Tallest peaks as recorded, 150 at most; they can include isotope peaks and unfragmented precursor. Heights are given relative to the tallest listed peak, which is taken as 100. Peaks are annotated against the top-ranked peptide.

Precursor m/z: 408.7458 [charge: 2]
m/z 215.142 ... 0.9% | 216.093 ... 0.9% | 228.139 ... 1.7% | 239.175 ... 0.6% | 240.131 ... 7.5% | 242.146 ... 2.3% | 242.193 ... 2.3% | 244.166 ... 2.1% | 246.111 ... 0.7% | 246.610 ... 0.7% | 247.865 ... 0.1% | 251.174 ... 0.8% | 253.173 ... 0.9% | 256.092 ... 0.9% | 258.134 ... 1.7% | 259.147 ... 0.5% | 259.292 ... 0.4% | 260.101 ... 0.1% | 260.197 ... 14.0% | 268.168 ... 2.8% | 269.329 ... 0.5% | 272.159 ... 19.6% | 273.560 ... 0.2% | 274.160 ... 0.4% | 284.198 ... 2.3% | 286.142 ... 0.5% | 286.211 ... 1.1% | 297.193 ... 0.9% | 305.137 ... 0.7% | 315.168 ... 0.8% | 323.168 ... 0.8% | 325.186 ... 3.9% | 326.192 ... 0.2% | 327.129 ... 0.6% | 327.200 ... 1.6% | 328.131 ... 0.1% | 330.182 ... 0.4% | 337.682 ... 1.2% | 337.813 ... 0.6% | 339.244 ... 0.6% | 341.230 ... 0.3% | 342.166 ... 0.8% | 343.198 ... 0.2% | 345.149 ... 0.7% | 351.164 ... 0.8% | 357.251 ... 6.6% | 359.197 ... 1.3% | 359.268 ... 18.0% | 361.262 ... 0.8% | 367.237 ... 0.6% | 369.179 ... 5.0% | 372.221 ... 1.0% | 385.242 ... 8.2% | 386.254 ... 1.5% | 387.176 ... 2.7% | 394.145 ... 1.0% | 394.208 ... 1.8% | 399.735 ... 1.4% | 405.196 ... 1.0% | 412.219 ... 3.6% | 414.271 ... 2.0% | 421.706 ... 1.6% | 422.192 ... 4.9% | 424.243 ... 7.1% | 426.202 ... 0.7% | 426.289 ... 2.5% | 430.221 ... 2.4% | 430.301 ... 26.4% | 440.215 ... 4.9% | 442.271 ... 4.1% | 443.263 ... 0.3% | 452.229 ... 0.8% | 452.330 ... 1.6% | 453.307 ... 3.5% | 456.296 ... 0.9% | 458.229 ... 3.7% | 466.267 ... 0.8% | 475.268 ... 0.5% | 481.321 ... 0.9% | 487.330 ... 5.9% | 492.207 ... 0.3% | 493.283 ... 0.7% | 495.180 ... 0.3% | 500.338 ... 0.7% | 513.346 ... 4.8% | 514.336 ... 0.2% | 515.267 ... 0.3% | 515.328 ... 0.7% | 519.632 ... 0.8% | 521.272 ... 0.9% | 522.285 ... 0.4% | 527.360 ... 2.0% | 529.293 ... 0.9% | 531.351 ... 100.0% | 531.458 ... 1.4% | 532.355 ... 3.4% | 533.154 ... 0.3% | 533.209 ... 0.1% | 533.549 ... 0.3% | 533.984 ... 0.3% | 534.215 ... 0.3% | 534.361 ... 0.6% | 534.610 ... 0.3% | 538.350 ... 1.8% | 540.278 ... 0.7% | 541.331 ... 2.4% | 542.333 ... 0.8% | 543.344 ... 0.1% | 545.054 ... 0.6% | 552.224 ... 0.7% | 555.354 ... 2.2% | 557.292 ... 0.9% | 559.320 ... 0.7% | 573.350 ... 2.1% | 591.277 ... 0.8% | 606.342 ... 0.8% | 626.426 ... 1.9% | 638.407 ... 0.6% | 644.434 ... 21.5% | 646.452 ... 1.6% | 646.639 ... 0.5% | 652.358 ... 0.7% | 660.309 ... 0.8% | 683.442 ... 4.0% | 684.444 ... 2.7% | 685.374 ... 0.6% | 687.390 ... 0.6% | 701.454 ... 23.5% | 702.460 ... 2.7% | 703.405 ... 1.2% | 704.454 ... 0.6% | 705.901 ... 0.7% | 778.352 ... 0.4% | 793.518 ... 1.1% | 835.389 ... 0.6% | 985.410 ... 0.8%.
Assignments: 260.197 y2, 359.268 y3, 430.301 y4, 531.351 y5, 644.434 y6, 701.454 y7, 286.142 b3, 458.229 b5, 557.292 b6, 513.346 y5-18, 626.426 y6-18, 683.442 y7-18, 369.179 b4-18, 440.215 b5-18, 652.358 b7-18, 399.735 precursor-18^2, 272.159 internal GIT, 284.198 internal AVL, 343.198 internal GITA, 385.242 internal ITAV, 532.355 y5 M+1, 684.444 y7-18 M+1, 702.460 y7 M+1
Best match: N[+0.9840]GITAVLK, probability 99%
Monoisotopic mass: 815.4753 Da | From protein: Large ribosomal subunit protein bL28 (rpmB, A5F9Z1) | Taxon: Flavobacterium johnsoniae | Precursor neutral mass: 815.477 Da | Residues the ladder does not order: L7-K8

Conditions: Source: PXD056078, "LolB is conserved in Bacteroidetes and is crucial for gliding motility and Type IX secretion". The biological source of the sample is Flavobacterium johnsoniae. Proteins were subjected to digestion with trypsin. Instrument | timsTOF Pro.